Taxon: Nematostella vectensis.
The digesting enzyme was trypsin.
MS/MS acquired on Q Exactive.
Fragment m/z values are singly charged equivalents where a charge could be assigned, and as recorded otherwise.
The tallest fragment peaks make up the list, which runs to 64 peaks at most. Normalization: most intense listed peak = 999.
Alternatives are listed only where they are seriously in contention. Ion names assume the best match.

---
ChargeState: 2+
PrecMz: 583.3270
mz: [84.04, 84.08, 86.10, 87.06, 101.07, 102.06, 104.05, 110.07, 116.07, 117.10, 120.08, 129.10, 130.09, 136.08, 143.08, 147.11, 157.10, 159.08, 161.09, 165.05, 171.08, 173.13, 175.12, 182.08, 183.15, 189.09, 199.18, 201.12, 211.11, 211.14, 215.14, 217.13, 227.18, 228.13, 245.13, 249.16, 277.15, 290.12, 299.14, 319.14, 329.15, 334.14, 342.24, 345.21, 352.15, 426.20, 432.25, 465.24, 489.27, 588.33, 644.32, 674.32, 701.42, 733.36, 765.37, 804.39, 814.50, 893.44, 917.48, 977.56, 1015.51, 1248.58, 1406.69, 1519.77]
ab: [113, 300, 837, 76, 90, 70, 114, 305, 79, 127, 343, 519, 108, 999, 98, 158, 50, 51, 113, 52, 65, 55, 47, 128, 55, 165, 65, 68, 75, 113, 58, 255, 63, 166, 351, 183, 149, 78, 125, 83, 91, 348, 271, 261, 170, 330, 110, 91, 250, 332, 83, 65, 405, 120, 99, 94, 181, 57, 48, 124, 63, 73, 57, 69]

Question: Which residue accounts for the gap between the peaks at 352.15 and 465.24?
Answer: A gap of 113.09 fits leucine or isoleucine (L/I), residue mass 113.08.

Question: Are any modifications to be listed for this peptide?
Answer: No, nothing to report.

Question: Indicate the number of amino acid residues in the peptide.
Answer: The peptide has 11 residues.

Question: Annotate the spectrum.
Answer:
84.08 immonium K-NH3
86.10 immonium L/I
129.10 y1-H2O
130.09 y1-NH3
136.08 immonium Y
147.11 y1
157.10 int(VG)
161.09 a2
171.08 b2-H2O
189.09 b2
199.18 int(LL-CO)
227.18 int(LL)
249.16 int(YL-CO)
277.15 int(YL)
334.14 b3-H2O
345.21 y3
352.15 b3
432.25 y4
465.24 b4
489.27 y5
588.33 y6
701.42 y7
814.50 y8
977.56 y9

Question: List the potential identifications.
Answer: STYLLVGSPTK
Confidence: 99%

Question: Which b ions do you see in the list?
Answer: b2, b3 and b4.

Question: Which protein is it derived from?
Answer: Peptidase S9 prolyl oligopeptidase catalytic domain-containing protein (NEMVEDRAFT_v1g163628, A7RWV1), residues 341 to 351.

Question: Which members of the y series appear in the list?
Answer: y1, y3, y4, y5, y6, y7, y8 and y9.

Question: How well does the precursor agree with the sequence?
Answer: Calculated m/z 583.3268 implies an error of +0.3 ppm.